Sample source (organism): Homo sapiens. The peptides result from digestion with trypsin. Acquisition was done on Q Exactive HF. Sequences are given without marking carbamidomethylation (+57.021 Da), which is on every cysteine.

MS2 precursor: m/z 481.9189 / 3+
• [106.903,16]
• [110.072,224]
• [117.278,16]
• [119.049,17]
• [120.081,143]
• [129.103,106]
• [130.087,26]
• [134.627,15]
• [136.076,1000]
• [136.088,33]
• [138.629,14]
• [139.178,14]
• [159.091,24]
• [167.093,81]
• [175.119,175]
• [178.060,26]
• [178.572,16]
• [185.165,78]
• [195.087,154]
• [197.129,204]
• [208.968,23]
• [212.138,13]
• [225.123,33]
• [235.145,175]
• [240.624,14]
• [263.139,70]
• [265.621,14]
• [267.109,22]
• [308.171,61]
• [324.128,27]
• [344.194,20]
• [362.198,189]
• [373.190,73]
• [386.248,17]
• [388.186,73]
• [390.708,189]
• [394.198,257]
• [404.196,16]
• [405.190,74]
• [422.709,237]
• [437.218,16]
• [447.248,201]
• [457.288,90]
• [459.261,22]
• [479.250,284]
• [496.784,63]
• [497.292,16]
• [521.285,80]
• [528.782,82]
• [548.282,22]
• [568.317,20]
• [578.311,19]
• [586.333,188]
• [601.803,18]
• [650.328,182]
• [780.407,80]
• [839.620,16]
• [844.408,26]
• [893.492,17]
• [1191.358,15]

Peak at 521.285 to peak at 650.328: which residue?
Spacing 129.043 -> glutamate (E), residue mass 129.043.

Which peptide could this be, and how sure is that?
(pyro)-QLYVLGHEAM(ox)KR [99%]

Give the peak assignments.
110.072 (H immonium) | 136.076 (Y immonium) | 167.093 (internal GH-CO) | 175.119 (y1) | 195.087 (internal GH) | 197.129 (a2) | 225.123 (b2) | 235.145 (internal YV-CO) | 263.139 (internal YV) | 267.109 (internal HE) | 308.171 (internal LGH) | 324.128 (internal GHE) | 362.198 (y6-CH4SO++) | 386.248 (y3-CH4SO) | 388.186 (b3) | 390.708 (y7-CH4SO++) | 394.198 (y6++) | 422.709 (y7++) | 447.248 (y8-CH4SO++) | 457.288 (y4-CH4SO) | 479.250 (y8++) | 496.784 (y9-CH4SO++) | 521.285 (y4) | 528.782 (y9++) | 586.333 (y5-CH4SO) | 601.803 (y10-NH3++) | 650.328 (y5) | 780.407 (y7-CH4SO) | 844.408 (y7) | 893.492 (y8-CH4SO)

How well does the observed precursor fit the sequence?
m/z (calc) = 481.9186; error = +0.6 ppm.

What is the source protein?
Ubiquitin-like modifier-activating enzyme 1 (UBA1, P22314), residues 58 to 69.

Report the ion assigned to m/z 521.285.
Ion: y4. m/z: 521.285. Corresponds to the last 4 residues (AMKR), charge 1+.

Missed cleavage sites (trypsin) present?
Yes: after K11 (1 in all).